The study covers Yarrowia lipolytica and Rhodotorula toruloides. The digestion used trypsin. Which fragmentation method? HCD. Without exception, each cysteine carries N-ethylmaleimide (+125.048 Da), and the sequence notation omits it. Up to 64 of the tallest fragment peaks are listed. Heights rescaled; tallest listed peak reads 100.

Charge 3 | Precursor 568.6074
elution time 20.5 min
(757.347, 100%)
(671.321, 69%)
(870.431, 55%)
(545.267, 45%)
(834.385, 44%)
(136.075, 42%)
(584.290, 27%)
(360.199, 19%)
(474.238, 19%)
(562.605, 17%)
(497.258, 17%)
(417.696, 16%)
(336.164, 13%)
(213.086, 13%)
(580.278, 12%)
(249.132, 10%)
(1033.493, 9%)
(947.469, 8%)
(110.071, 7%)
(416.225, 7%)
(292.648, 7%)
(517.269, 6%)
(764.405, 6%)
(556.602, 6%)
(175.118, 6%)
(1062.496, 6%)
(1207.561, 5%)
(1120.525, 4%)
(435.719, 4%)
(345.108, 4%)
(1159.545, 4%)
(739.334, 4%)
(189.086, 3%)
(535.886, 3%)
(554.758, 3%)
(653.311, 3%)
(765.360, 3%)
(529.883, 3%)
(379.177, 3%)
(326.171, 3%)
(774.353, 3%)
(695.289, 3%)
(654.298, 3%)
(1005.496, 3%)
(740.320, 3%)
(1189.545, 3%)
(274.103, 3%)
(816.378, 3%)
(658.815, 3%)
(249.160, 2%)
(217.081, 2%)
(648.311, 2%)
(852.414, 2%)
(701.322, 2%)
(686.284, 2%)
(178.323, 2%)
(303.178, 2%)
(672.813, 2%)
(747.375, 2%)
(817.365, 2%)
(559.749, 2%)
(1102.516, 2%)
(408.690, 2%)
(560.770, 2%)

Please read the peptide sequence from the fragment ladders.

The precursor sits at m/z 568.6074 with charge 3+, so the neutral mass is 1702.800 Da.

y ladder as read from the C-terminus, with water plus a proton (19.018) as the base:
y1 175.118: +156.100 = R
y2 303.178: +128.060 = Q
y3 360.199: +57.021 = G
y4 497.258: +137.059 = H
y5 584.290: +87.032 = S
y6 671.321: +87.031 = S
y7 834.385: +163.064 = Y
y8 947.469: +113.084 = L/I
y9 1062.496: +115.027 = D
y10 1159.545: +97.049 = P
From the final y ion to the whole peptide (MH+): 544.26 = a stretch that the mass alone does not identify

b series, N-terminal residue first, counted from a proton (1.007):
b ion 416.225: +415.218 = a stretch that the mass alone does not identify
b ion 545.267: +129.042 = E
b ion 757.347: +212.080 = a mass that would fit D + P
b ion 870.431: +113.084 = L/I
b ion 1033.493: +163.062 = Y
b ion 1120.525: +87.032 = S
b ion 1207.561: +87.036 = S

From these steps alone: <415.218>EPDLYSSHGQR. L stands for leucine or isoleucine, which have the same mass.

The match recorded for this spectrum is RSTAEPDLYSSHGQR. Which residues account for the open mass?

Gap 415.218 -> RSTA (415.218)
Whole peptide: calculated 1702.802 Da, measured 1702.800.

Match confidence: 99%
Annotation: 175.118 [y1+], 303.178 [y2+], 360.199 [y3+], 497.258 [y4+], 249.132 [y4++], 584.290 [y5+], 292.648 [y5++], 671.321 [y6+], 336.164 [y6++], 834.385 [y7+], 417.696 [y7++], 947.469 [y8+], 474.238 [y8++], 1062.496 [y9+], 1159.545 [y10+], 580.278 [y10++], 774.353 [y14++], 416.225 [b4+], 545.267 [b5+], 757.347 [b7+], 379.177 [b7++], 870.431 [b8+], 435.719 [b8++], 1033.493 [b9+], 1120.525 [b10+], 560.770 [b10++], 1207.561 [b11+], 672.813 [b12++], 701.322 [b13++], 653.311 [y6-H2O+], 654.298 [y6-NH3+], 816.378 [y7-H2O+], 817.365 [y7-NH3+], 408.690 [y7-H2O++], 739.334 [b7-H2O+], 740.320 [b7-NH3+], 852.414 [b8-H2O+], 1102.516 [b10-H2O+], 1189.545 [b11-H2O+], 517.269 [a5+], 1005.496 [a9+], 562.605 [precursor-H2O+++], 189.086 [internal ST], 213.086 [internal PD], 326.171 [internal PDL], 110.071 [imm H], 136.075 [imm Y]